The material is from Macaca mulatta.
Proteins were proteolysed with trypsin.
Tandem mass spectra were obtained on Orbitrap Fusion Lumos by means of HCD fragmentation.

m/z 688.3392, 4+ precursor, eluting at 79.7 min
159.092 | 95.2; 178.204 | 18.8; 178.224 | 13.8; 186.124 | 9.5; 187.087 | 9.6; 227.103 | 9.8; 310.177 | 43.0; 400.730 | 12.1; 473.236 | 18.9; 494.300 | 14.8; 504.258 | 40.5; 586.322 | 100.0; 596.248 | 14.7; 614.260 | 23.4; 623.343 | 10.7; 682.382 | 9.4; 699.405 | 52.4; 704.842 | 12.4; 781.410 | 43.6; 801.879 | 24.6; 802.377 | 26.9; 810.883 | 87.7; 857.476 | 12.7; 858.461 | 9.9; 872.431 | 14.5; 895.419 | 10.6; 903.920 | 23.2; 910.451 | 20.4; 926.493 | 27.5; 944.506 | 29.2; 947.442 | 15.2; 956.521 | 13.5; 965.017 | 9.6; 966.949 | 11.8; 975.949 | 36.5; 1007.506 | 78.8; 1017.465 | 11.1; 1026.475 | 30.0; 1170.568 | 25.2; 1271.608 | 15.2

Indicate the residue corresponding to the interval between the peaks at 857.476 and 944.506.
For a gap of 87.030, the match is serine (S), with residue mass 87.032.

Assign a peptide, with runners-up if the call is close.
KNTEILTGSWPDHTYPEGTEAIYK (prob. 99%)

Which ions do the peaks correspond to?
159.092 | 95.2 imm W; 178.204 | 18.8 ?; 178.224 | 13.8 ?; 186.124 | 9.5 ?; 187.087 | 9.6 ?; 227.103 | 9.8 PE internal; 310.177 | 43.0 y2; 400.730 | 12.1 b7^2; 473.236 | 18.9 b4; 494.300 | 14.8 y4; 504.258 | 40.5 y9^2; 586.322 | 100.0 b5; 596.248 | 14.7 ?; 614.260 | 23.4 PDHTY internal; 623.343 | 10.7 y5; 682.382 | 9.4 b6-NH3; 699.405 | 52.4 b6; 704.842 | 12.4 y12^2; 781.410 | 43.6 y7; 801.879 | 24.6 y14-H2O^2; 802.377 | 26.9 y14-NH3^2; 810.883 | 87.7 y14^2; 857.476 | 12.7 b8; 858.461 | 9.9 ?; 872.431 | 14.5 ?; 895.419 | 10.6 ?; 903.920 | 23.2 y15^2; 910.451 | 20.4 y8; 926.493 | 27.5 b9-H2O; 944.506 | 29.2 b9; 947.442 | 15.2 y16^2; 956.521 | 13.5 ?; 965.017 | 9.6 ?; 966.949 | 11.8 y17-H2O^2; 975.949 | 36.5 y17^2; 1007.506 | 78.8 y9; 1017.465 | 11.1 y18-H2O^2; 1026.475 | 30.0 y18^2; 1170.568 | 25.2 y10; 1271.608 | 15.2 y11

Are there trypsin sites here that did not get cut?
1, on the C-terminal side of K1.

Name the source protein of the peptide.
Complement factor H (CFH, H9H3P6), residues 28 to 51; it is shared, with other genes numbering 2.

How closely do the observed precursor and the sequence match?
Using the theoretical m/z of 688.3382, one obtains an error of +1.5 ppm.